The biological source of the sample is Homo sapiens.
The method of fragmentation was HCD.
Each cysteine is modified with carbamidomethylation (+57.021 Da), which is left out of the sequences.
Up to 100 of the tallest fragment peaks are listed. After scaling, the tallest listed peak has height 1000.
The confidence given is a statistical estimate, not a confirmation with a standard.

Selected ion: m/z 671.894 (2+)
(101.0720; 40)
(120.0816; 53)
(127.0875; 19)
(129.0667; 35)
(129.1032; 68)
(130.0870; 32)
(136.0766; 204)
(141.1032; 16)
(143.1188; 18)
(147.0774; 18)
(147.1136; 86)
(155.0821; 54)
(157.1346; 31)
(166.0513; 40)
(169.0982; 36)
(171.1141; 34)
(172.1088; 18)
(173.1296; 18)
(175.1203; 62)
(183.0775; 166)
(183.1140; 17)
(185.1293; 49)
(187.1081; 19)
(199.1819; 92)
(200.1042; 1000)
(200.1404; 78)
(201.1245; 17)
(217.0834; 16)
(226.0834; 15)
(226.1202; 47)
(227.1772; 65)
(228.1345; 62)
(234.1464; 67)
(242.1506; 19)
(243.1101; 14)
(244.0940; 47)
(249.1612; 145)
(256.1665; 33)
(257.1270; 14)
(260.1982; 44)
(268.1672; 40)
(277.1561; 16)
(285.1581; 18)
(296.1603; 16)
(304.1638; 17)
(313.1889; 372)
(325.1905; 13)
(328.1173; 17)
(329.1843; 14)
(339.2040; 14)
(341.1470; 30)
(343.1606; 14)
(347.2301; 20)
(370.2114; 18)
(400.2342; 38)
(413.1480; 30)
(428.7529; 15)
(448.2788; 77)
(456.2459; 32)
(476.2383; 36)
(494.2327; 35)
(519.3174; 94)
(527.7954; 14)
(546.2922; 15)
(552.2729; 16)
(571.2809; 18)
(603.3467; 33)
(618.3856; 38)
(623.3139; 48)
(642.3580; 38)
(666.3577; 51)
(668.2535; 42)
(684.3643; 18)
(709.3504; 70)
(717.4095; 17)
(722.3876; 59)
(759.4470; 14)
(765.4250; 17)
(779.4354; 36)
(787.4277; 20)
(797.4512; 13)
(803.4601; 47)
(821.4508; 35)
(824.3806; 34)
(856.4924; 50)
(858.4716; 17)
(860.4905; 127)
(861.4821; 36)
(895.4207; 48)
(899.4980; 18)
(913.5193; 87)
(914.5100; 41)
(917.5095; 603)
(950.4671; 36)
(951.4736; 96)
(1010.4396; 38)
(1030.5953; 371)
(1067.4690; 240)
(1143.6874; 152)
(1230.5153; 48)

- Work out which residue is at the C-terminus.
  It is lysine (K).

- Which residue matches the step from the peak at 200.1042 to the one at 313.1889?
  Between the peaks lies a gap of 113.0847, matching leucine or isoleucine (L/I), for which the residue mass is 113.0841.

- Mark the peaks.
  y1 (147.1136), y2 (234.1464), y3 (347.2301), y4 (448.2788), y5 (519.3174), y6 (618.3856), y8 (803.4601), y9 (860.4905), y10 (917.5095), y11 (1030.5953), y12 (1143.6874), b2 (200.1042), b3 (313.1889), y1-H2O (129.1032), y1-NH3 (130.0870), y10-H2O (899.4980), b2-NH3 (183.0775), b3-NH3 (296.1603), a2 (172.1088), int LG-CO (143.1188), int LG (171.1141), int LS-CO (173.1296), int LS-H2O (183.1140), int IL-CO (199.1819), int QV-CO (200.1404), int LS (201.1245), int IL (227.1772), int QV (228.1345), int QI (242.1506), int GGQ (243.1101), int GQV (285.1581), imm Q (101.0720)

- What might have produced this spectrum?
    AQILGGGQVATLSK (near certain)